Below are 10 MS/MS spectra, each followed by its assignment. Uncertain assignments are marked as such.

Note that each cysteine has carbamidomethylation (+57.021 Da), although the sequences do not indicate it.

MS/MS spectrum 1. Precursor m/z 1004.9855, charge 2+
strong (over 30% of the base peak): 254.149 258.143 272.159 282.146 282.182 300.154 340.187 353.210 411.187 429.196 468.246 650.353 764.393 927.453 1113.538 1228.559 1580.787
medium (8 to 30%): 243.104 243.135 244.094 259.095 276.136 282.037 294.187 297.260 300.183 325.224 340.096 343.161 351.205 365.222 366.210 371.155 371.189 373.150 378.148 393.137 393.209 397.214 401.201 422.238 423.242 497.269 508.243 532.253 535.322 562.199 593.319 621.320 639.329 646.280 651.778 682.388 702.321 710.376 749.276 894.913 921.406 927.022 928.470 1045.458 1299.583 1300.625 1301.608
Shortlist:
- EGLEPLAADWYNDIFQK: near certain
Error: -0.7 ppm
Peak identities: 243.14 -> int LE, 258.14 -> y2-NH3, 272.16 -> a3, 276.14 -> int FQ, 282.15 -> b3-H2O, 282.18 -> int PLA, 300.15 -> b3, 340.19 -> int LEP, 343.16 -> int NDI, 371.19 -> int LAAD, 373.15 -> int ADW, 393.14 -> int YND, 401.20 -> a4, 411.19 -> b4-H2O, 422.24 -> y3, 429.20 -> b4, 468.25 -> int PLAAD, 508.24 -> b5-H2O, 535.32 -> y4, 621.32 -> b6-H2O, 639.33 -> b6, 650.35 -> y5, 710.38 -> b7, 764.39 -> y6, 927.45 -> y7, 1113.54 -> y8, 1228.56 -> y9, 1299.58 -> y10, 1580.79 -> y13

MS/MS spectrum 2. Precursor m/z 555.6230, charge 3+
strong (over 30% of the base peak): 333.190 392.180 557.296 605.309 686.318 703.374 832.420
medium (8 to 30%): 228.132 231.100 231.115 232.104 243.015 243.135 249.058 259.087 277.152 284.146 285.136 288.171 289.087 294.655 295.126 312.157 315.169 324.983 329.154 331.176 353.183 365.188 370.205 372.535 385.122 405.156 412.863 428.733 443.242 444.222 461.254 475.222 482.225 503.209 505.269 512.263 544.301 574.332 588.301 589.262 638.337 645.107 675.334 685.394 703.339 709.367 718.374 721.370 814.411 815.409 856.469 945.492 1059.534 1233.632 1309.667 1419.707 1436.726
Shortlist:
- LYDLTNIEELQWK: near certain
Error: +0.9 ppm
Peak identities: 277.15 -> b2, 333.19 -> y2, 392.18 -> b3, 444.22 -> y3-NH3, 461.25 -> y3, 505.27 -> b4, 574.33 -> y4, 588.30 -> b5-H2O, 703.34 -> b6-NH3, 703.37 -> y5, 814.41 -> y6-H2O, 815.41 -> y6-NH3, 832.42 -> y6, 945.49 -> y7, 1059.53 -> y8

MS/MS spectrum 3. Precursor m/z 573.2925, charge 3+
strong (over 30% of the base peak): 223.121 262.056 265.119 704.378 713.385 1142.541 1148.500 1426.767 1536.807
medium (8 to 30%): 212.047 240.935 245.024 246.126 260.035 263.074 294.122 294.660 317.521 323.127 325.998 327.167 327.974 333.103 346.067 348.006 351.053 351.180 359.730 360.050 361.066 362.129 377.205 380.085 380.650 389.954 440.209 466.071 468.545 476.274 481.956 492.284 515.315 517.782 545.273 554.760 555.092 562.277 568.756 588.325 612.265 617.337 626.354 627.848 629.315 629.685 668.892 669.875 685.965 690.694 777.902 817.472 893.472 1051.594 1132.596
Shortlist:
- YESSPSHIELVVTEK: near certain
Error: -0.8 ppm
Peak identities: 265.12 -> a2, 377.21 -> y3, 476.27 -> y4, 626.35 -> y11²⁺, 669.88 -> y12²⁺, 704.38 -> y13-H2O²⁺, 713.39 -> y13²⁺, 777.90 -> y14²⁺, 817.47 -> y7, 1536.81 -> y14-H2O

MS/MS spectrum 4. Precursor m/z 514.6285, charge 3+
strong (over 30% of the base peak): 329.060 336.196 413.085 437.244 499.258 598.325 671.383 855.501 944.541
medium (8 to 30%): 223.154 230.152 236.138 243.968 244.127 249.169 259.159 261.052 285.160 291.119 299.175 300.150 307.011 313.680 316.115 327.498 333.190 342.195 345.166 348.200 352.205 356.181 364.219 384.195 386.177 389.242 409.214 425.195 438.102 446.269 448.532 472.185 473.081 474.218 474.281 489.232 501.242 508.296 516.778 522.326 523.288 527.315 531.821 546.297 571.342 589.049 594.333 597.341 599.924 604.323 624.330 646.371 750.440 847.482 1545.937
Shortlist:
- RNDIVPPLEIFTK: very likely
Error: +1.5 ppm
Peak identities: 230.15 -> y2-H2O, 348.20 -> b6²⁺, 386.18 -> b3, 499.26 -> b4, 598.33 -> b5, 750.44 -> y6, 847.48 -> y7, 944.54 -> y8

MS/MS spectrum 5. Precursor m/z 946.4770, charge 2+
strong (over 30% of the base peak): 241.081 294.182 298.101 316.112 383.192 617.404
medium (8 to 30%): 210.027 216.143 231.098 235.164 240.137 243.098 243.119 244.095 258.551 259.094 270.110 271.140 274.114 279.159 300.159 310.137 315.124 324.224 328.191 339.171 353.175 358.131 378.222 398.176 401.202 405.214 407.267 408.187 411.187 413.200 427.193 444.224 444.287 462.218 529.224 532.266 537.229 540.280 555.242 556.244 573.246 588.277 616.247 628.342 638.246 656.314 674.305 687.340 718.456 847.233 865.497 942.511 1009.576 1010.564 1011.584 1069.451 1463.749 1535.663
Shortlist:
- EEGIGSFYSGFTPILFK: near certain
Error: -0.5 ppm
Peak identities: 231.10 -> a2, 241.08 -> b2-H2O, 259.09 -> b2, 294.18 -> y2, 298.10 -> b3-H2O, 300.16 -> int EGI, 316.11 -> b3, 405.21 -> int IGSF, 407.27 -> y3, 411.19 -> b4-H2O, 555.24 -> b6-H2O, 573.25 -> b6, 617.40 -> y5, 718.46 -> y6, 1009.58 -> y9, 1463.75 -> y13

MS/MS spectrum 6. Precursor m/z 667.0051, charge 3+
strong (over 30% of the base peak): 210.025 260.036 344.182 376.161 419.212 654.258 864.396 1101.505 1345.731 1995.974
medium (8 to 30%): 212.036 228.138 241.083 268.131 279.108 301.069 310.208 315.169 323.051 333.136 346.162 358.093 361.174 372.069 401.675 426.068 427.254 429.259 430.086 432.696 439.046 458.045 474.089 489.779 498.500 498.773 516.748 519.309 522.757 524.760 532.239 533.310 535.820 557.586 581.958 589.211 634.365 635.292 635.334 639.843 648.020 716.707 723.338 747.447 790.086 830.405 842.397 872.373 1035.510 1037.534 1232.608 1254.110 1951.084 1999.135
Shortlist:
- CEHNLPIVSSDLTCILK: very likely
Error: +1.0 ppm
Peak identities: 310.21 -> int PIV, 376.16 -> b6²⁺, 516.75 -> b9-H2O²⁺, 533.31 -> y4, 634.37 -> y5, 654.26 -> b5, 747.45 -> y6, 864.40 -> b7, 1345.73 -> y12

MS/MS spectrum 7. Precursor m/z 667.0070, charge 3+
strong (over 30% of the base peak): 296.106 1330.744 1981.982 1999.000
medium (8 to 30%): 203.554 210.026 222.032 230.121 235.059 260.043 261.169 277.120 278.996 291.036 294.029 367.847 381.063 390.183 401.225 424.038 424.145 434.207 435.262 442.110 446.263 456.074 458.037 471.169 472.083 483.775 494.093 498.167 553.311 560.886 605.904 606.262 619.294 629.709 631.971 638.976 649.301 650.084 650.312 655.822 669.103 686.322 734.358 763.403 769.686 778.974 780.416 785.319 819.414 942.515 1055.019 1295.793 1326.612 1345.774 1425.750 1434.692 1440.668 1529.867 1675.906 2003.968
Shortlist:
- CYFTDREILQNIISAR: very likely
Error: -0.1 ppm
Peak identities: 296.11 -> a2, 471.17 -> b3, 1326.61 -> b10, 1440.67 -> b11, 1675.91 -> y14, 1999.00 -> prec

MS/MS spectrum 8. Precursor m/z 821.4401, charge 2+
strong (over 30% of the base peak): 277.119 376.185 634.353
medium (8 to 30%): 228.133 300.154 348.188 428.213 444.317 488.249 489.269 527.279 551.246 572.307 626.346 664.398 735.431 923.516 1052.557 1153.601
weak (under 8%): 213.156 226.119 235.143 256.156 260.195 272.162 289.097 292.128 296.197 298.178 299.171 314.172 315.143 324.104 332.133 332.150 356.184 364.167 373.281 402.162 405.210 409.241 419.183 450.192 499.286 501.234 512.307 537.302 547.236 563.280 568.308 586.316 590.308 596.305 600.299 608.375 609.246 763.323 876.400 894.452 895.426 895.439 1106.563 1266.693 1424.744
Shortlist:
- (ac)-AYVLTETSAGYALLK: near certain
Error: -0.3 ppm
Peak identities: 260.20 -> y2, 277.12 -> b2, 292.13 -> int AGY, 348.19 -> a3, 373.28 -> y3, 376.19 -> b3, 405.21 -> int GYAL, 444.32 -> y4, 489.27 -> b4, 568.31 -> y11-H2O²⁺, 572.31 -> b5-H2O, 590.31 -> b5, 664.40 -> y6, 735.43 -> y7, 923.52 -> y9, 1052.56 -> y10, 1153.60 -> y11, 1266.69 -> y12

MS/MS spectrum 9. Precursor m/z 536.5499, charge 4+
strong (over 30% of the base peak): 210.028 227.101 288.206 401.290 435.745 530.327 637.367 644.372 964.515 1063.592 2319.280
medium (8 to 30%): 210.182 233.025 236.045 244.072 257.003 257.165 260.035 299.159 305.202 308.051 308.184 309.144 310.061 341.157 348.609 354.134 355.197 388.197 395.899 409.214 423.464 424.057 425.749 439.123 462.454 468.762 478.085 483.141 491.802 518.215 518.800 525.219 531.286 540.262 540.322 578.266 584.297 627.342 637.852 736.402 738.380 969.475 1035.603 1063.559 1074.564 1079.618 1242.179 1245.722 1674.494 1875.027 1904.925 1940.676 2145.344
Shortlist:
- DLLDKIEHVPLPENEIIR: very likely
Error: +0.9 ppm
Peak identities: 288.21 -> y2, 355.20 -> b9³⁺, 401.29 -> y3, 435.75 -> y7²⁺, 530.33 -> y4, 627.34 -> y5-NH3, 637.37 -> b11²⁺, 644.37 -> y5, 964.52 -> b8, 1063.59 -> b9

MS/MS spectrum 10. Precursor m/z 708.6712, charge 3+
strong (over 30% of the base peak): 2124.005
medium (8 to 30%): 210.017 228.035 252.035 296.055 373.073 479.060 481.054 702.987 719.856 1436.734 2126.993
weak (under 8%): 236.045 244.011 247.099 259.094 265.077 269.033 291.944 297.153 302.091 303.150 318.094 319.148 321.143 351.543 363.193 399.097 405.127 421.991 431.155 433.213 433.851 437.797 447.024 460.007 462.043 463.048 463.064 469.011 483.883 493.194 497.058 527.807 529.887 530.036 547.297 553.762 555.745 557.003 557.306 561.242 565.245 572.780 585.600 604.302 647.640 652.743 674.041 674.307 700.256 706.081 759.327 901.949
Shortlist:
- DNNSEKTSDDIEALKTSEK: toss-up
Peak identities: 363.19 -> y3, 431.16 -> b4, 702.99 -> prec-NH3³⁺, 1436.73 -> y13, 2124.01 -> prec

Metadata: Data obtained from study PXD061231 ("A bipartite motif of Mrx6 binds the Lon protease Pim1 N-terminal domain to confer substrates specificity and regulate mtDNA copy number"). The analysed material came from Saccharomyces cerevisiae. The digesting enzyme was trypsin. Recorded on impact II. The software merged each recognised isotope cluster into one peak at charge 1.